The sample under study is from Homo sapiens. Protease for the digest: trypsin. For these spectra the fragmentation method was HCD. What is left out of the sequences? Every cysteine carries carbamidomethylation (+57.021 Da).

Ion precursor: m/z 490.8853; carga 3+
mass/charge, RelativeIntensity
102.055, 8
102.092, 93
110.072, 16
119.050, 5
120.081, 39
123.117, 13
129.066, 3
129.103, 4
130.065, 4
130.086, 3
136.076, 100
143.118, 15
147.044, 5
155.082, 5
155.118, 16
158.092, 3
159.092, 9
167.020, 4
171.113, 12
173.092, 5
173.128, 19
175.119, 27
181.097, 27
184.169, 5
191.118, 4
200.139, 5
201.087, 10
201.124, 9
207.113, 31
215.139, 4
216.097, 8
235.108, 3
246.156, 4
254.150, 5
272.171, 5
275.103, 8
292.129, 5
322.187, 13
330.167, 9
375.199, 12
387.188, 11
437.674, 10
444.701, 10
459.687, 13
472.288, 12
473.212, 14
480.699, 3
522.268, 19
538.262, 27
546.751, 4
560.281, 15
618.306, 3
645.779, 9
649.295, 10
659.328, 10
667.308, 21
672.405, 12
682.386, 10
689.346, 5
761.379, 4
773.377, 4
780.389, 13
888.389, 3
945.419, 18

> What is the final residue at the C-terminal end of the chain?
It is arginine (R).

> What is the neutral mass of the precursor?
A neutral mass of 1469.634 Da follows from (m/z − 1.00728) × 3.

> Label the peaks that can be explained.
175.12 y1 +R, 375.20 y3 +AE, 522.27 y4 +F, 659.33 y5 +H, 330.17 y5^2+, 773.38 y6 +N, 387.19 y6^2+, 888.39 y7 +N[Deamidated], 444.70 y7^2+, 945.42 y8 +G, 473.21 y8^2+, 546.75 y9^2+ +F, 292.13 b2 +YQ, 158.09 y1-NH3, 645.78 y11-NH3^2+, 275.10 b2-NH3, 102.06 immonium E, 110.07 immonium H, 120.08 immonium F, 136.08 immonium Y

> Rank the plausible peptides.
YQSFGN[Deamidated]NHFAER
Conf.: 95%

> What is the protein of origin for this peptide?
UDP-glucuronosyltransferase 1A6 (UGT1A6, P19224), residues 91 to 102.

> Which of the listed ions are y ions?
y1, y3, y4, y5, y6, y7, y8 and y9.

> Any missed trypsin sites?
No site was missed.

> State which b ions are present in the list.
b2.